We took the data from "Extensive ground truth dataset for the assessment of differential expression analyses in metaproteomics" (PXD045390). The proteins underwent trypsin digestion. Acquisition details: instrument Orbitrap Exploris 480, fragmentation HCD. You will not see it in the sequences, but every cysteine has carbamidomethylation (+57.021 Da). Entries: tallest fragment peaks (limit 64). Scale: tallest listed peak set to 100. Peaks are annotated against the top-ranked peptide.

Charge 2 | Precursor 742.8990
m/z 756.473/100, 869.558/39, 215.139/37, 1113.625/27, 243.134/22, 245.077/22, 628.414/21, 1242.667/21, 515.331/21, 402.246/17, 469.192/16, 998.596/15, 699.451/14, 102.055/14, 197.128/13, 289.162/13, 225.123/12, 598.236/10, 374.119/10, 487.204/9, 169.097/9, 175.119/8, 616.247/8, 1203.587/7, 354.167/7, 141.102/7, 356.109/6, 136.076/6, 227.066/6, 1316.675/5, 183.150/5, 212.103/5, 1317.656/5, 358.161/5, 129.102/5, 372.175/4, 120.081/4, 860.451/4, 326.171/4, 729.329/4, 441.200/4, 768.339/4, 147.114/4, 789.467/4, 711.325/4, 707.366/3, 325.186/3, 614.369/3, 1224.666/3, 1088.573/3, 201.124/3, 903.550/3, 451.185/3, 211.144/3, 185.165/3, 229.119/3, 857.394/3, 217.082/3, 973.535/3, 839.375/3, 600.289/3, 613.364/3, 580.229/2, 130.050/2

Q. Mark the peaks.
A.
175.119 → y1 +R
289.162 → y2 +N
402.246 → y3 +L
515.331 → y4 +L
628.414 → y5 +L
699.451 → y6 +A
756.473 → y7 +G
869.558 → y8 +L
998.596 → y9 +E
1113.625 → y10 +D
1242.667 → y11 +E
243.134 → b2 +EL
372.175 → b3 +E
487.204 → b4 +D
616.247 → b5 +E
729.329 → b6 +L
857.394 → b8 +GA
1224.666 → y11-H2O
225.123 → b2-H2O
354.167 → b3-H2O
469.192 → b4-H2O
598.236 → b5-H2O
711.325 → b6-H2O
768.339 → b7-H2O
839.375 → b8-H2O
102.055 → a1
215.139 → a2
217.082 → internal ED-CO
227.066 → internal ED-H2O
245.077 → internal ED
356.109 → internal EDE-H2O
358.161 → internal LED
374.119 → internal EDE

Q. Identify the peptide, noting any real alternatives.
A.
1. ELEDELGALLLNR (0.99)

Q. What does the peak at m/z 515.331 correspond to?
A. The peak at m/z 515.331 is assigned to y4, which represents the last 4 residues (LLNR), charge 1+.

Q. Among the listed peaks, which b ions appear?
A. b2, b3, b4, b5, b6 and b8.

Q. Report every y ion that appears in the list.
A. y1, y2, y3, y4, y5, y6, y7, y8, y9, y10 and y11.